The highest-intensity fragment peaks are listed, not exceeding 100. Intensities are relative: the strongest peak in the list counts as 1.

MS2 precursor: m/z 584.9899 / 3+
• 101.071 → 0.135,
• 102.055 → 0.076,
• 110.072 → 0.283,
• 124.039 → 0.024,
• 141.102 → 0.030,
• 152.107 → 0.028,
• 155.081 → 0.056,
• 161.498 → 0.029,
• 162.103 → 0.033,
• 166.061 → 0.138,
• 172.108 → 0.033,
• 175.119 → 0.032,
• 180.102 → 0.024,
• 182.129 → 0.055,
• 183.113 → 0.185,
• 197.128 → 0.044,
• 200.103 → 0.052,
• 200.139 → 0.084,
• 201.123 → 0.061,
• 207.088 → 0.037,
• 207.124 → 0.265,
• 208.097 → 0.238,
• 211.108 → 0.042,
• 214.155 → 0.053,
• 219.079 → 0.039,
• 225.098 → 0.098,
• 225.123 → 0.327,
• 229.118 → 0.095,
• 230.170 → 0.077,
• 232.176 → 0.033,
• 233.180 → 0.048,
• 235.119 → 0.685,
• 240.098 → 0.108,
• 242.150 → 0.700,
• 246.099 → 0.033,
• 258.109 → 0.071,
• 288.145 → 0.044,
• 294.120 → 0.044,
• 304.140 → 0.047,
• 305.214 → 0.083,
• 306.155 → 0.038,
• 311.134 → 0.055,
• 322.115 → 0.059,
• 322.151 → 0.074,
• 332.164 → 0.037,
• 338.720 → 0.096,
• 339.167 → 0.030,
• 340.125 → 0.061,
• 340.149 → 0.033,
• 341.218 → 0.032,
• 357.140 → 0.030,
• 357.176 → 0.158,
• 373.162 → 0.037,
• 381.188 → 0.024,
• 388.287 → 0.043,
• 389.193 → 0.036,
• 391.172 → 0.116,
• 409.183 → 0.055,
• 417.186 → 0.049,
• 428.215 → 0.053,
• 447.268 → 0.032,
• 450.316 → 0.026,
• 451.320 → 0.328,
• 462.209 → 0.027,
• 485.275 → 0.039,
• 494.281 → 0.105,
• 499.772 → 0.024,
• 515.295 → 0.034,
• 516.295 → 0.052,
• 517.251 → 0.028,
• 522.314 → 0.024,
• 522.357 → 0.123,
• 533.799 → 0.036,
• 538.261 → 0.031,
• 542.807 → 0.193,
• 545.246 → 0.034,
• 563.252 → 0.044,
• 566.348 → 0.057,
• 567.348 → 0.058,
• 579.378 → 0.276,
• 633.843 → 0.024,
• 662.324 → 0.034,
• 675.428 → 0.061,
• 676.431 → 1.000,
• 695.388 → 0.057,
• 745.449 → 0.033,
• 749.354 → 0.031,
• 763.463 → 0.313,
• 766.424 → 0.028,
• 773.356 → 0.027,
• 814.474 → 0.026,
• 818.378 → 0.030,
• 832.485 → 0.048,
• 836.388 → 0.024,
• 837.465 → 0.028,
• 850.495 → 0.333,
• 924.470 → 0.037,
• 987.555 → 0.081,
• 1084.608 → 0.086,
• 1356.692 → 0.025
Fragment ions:
- 451.320: y1+ +K(tmtpro)
- 522.357: y2+ +A
- 579.378: y3+ +G
- 676.431: y4+ +P
- 338.720: y4++
- 763.463: y5+ +S
- 850.495: y6+ +S
- 987.555: y7+ +H
- 494.281: y7++
- 1084.608: y8+ +P
- 542.807: y8++
- 242.150: b2+ +LQ
- 341.218: b3+ +V
- 745.449: y5-H2O+
- 832.485: y6-H2O+
- 485.275: y7-H2O++
- 533.799: y8-H2O++
- 633.843: y10-NH3++
- 225.123: b2-NH3+
- 214.155: a2+
- 155.081: int. PG
- 172.108: int. QA-CO
- 200.103: int. QA
- 201.123: int. VE-CO
- 207.088: int. HS-H2O
- 207.124: int. PH-CO
- 211.108: int. VE-H2O
- 225.098: int. HS
- 229.118: int. VE
- 235.119: int. PH
- 240.098: int. EQ-H2O
- 258.109: int. EQ
- 304.140: int. PHS-H2O
- 306.155: int. APH
- 322.151: int. PHS
- 339.167: int. QVE-H2O
- 357.176: int. QVE
- 409.183: int. PHSS
- 428.215: int. VEQA
- 101.071: immonium Q
- 102.055: immonium E
- 110.072: immonium H
- 305.214: intact tag
Match: LQVEQAPHSSPGAK(tmtpro) (prob. 99%)
Mods: a TMTpro tag on K14; Chemical formula: C70[13C]7H126N20[15N]2O24; Error: -0.7 ppm; Explained intensity: 72%; Bonds covered: 10 of 13; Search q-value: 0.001; Taxon: Homo sapiens; Observed mass: 1751.948 Da; Order taken from the database: L1-Q2, E4-A6

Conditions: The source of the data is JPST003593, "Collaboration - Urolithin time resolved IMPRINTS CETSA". The sample originates from Homo sapiens. HEK293 cells treated, heat-challenged (IMPRINTS-CETSA), soluble proteins digested, TMT16-labelled, pooled and fractionated offline; fractions analysed by LC-MS/MS on a Q Exactive. Sample details: strain: HEK293; material: cells; fraction: 2. The proteins underwent trypsin digestion. MS instrument: Q Exactive | fragmentation: HCD.